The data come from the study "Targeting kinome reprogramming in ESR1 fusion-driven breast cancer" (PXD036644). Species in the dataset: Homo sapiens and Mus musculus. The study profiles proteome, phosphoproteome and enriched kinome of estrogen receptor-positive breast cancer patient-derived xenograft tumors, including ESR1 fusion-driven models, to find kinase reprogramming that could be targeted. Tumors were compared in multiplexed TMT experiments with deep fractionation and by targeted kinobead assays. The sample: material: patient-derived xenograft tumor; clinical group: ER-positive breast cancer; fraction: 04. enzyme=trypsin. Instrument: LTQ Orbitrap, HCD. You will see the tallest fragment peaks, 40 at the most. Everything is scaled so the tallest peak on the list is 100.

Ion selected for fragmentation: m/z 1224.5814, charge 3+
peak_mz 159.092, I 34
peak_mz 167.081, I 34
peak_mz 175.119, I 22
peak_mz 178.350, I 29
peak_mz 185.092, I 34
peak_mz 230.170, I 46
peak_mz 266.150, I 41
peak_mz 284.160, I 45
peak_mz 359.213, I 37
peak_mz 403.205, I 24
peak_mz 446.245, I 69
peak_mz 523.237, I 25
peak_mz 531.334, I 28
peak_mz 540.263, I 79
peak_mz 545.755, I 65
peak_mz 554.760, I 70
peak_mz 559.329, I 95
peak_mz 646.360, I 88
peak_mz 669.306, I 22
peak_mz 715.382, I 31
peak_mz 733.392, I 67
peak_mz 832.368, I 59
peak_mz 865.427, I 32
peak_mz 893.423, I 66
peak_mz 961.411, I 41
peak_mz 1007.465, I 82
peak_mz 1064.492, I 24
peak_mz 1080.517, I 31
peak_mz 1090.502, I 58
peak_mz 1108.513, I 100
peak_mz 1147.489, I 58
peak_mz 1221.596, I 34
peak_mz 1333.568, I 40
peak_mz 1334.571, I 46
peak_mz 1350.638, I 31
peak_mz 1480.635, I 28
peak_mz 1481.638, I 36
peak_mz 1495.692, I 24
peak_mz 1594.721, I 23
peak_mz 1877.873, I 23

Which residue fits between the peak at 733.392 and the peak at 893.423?
With a residue mass of 160.031, cysteine (C) with carbamidomethylation matches the gap of 160.031.

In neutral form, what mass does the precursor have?
It is 3670.722 Da, since (m/z − 1.00728) × 3 gives that value.

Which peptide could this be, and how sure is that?
(+229.16)-ESISSC(+57.02)NTIESGITSPSVLFWWEYEHNNR - 99%

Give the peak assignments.
- 1108.513: b8
- 559.329: b3
- 646.360: b4
- 1007.465: b7
- 540.263: y4
- 446.245: b2
- 733.392: b5
- 893.423: b6
- 832.368: y6
- 1147.489: y8
- 1090.502: b8-H2O
- 1334.571: y9 13C
- 230.170: cleaved tag
- 284.160: internal PSV
- 961.411: y7
- 266.150: internal PSV-H2O
- 1333.568: y9
- 359.213: b1
- 1481.638: y10 13C
- 185.092: internal SP
- 1221.596: b9
- 167.081: internal SP-H2O
- 159.092: imm W
- 865.427: a6
- 1350.638: b10
- 715.382: b5-H2O
- 1080.517: y17-H2O++
- 531.334: a3
- 1480.635: y10
- 523.237: y4-NH3
- 403.205: y3
- 669.306: y5
- 175.119: y1